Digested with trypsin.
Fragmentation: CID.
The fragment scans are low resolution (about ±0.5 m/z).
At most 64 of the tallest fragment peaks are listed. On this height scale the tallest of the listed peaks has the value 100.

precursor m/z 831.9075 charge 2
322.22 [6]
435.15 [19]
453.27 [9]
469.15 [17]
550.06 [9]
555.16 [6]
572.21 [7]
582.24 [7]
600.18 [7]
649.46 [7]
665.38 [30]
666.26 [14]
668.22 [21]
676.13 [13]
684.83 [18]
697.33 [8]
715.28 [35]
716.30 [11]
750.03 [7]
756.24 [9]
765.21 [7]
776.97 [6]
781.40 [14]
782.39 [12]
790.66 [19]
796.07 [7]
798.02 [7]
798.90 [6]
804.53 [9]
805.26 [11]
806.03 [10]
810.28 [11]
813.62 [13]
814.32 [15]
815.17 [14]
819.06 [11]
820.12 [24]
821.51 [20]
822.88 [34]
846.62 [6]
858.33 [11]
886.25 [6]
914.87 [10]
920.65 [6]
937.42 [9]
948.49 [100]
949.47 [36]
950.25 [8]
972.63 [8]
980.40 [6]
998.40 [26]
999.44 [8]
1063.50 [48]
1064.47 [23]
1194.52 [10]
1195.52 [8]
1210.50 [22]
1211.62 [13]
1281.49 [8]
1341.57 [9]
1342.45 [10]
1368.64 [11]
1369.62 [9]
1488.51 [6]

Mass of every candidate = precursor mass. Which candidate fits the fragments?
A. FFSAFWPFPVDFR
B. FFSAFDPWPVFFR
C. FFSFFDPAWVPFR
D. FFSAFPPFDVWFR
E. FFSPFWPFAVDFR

It's B: FFSAFDPWPVFFR. Matched b and y ions stand at 10 for A, 16 for B, 7 for C, 12 for D and 6 for E.

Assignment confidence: 99%
Labelled peaks: 322.22: y2 | 435.15: b4-H2O | 453.27: b4 | 469.15: y3 | 572.21: a5 | 582.24: b5-H2O | 600.18: b5 | 665.38: y5 | 666.26: y5 13C | 684.83: y11^2 | 697.33: b6-H2O | 715.28: b6 | 716.30: b6 13C | 822.88: precursor-H2O^2 | 948.49: y7 | 949.47: y7 13C | 980.40: b8-H2O | 998.40: b8 | 999.44: b8 13C | 1063.50: y8 | 1064.47: y8 13C | 1194.52: b10 | 1195.52: b10 13C | 1210.50: y9 | 1211.62: y9 13C | 1281.49: y10 | 1341.57: b11 | 1368.64: y11 | 1369.62: y11 13C